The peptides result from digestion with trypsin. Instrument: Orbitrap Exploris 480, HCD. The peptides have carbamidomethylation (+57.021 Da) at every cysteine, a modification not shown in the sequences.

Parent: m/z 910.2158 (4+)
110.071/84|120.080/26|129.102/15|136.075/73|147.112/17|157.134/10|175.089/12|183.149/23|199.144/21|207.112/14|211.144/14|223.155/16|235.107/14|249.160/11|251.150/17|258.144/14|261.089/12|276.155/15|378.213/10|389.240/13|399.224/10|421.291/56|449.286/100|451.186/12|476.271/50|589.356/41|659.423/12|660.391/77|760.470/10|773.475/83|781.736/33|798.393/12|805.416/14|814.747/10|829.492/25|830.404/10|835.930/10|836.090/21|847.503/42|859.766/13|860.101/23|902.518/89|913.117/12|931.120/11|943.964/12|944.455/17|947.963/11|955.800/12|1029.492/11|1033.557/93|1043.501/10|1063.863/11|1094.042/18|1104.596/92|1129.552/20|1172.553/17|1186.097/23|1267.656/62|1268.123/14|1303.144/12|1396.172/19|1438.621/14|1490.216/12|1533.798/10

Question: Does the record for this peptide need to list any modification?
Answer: No.

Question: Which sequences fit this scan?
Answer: VVLHPITSPPSEFEHSEKGDALYAMELALSLEK (very strong)

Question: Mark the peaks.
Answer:
mz,ion
110.071,H immonium
120.080,F immonium
129.102,y1-H2O
136.075,Y immonium
147.112,y1
183.149,internal PI-CO
199.144,b2
207.112,internal YA-CO
211.144,internal PI
223.155,internal LH-CO
235.107,internal YA
251.150,internal LH
258.144,y2-H2O
261.089,internal ME
276.155,y2
389.240,y3
399.224,internal PITS
421.291,a4
449.286,b4
476.271,y4
589.356,y5
659.423,b6
660.391,y6
760.470,b7
773.475,y7
829.492,b8-H2O
835.930,b15(2+)
847.503,b8
902.518,y8
931.120,y25(3+)
943.964,b17(2+)
955.800,b26(3+)
1033.557,y9
1063.863,y29(3+)
1094.042,b20(2+)
1104.596,y10
1129.552,b21(2+)
1186.097,b22(2+)
1267.656,y11
1303.144,b24(2+)
1396.172,y25(2+)
1490.216,y27(2+)
1533.798,b14

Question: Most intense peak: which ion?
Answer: The m/z 449.286 peak is b4, meaning the first 4 residues (VVLH), charge 1+.

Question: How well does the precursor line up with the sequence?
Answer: Using the theoretical m/z of 910.2169, one obtains an error of -1.2 ppm.

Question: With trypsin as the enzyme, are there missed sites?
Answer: 1 missed, following K18.

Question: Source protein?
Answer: Ferritin-2, chloroplastic (Q94IC4, Glycine max), residues 155 to 187 (shared; other genes: 4).